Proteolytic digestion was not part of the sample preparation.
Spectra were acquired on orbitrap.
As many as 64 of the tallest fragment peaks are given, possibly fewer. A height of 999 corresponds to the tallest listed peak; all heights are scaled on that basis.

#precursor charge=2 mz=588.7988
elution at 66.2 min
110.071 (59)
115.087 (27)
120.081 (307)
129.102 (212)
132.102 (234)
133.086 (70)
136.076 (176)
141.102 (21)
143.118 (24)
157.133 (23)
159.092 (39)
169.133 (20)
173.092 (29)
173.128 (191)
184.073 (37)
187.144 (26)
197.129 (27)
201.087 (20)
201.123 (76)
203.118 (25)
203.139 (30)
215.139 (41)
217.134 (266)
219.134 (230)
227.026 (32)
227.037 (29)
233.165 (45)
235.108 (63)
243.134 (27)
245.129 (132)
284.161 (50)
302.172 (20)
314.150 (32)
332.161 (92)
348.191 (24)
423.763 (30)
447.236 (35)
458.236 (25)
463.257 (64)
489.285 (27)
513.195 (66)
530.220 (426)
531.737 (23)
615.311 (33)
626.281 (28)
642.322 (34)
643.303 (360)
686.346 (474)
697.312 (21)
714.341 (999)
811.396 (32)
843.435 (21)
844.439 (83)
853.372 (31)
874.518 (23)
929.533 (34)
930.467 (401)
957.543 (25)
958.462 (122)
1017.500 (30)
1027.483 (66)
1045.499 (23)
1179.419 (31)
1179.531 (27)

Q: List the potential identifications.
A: REEDLAPFSL (prob. 99%)

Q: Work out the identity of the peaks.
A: [(120.08, "F immonium"), (132.10, "y(1)+"), (201.12, "y(2)-H2O+"), (217.13, "internal-PF-CO"), (219.13, "y(2)+"), (235.11, "internal-FS"), (245.13, "internal-PF"), (314.15, "internal-PFS-H2O"), (332.16, "internal-PFS"), (348.19, "y(3)-H2O+"), (463.26, "y(4)+"), (513.20, "b(4)-NH3+"), (530.22, "b(4)+"), (615.31, "a(5)+"), (626.28, "b(5)-NH3+"), (643.30, "b(5)+"), (686.35, "a(6)+"), (697.31, "b(6)-NH3+"), (714.34, "b(6)+"), (811.40, "b(7)+"), (930.47, "a(8)+"), (958.46, "b(8)+"), (1017.50, "a(9)+"), (1027.48, "b(9)-H2O+"), (1045.50, "b(9)+")]

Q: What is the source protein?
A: E3 ubiquitin-protein ligase RNF213 (RNF213, Q63HN8), residues 2285 to 2294.